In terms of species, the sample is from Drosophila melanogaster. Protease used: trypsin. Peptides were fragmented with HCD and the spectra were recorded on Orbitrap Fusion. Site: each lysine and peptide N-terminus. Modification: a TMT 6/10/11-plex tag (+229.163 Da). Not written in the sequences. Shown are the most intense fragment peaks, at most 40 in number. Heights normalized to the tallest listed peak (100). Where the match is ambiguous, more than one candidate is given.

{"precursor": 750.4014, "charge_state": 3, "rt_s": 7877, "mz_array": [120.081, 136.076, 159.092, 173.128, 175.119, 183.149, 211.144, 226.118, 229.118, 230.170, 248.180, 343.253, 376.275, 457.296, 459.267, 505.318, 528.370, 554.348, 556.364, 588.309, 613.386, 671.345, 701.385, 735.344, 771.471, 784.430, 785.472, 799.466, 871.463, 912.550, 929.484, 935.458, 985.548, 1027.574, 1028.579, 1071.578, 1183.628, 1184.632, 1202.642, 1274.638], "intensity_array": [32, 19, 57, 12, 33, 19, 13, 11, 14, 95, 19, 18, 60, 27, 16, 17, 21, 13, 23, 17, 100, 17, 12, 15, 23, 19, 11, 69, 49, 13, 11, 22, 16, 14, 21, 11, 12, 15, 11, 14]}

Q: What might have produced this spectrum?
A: LNVGWLDSSLSIM[Oxidation]EQGVR 99%

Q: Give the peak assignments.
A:
y1 175.119
y4 459.267
y5 588.309
y6 735.344
y8 935.458
b1 343.253
b2 457.296
b3 556.364
b4 613.386
b5 799.466
b6 912.550
b7 1027.574
y6-CH4SO 671.345
y7-CH4SO 784.430
y8-CH4SO 871.463
y10-CH4SO 1071.578
b9-H2O 1183.628
a3 528.370
a5 771.471
int LD 229.118
imm. W 159.092
tag ion 230.170
b9-H2O isotope 1184.632

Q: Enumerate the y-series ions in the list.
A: y1, y4, y5, y6 and y8.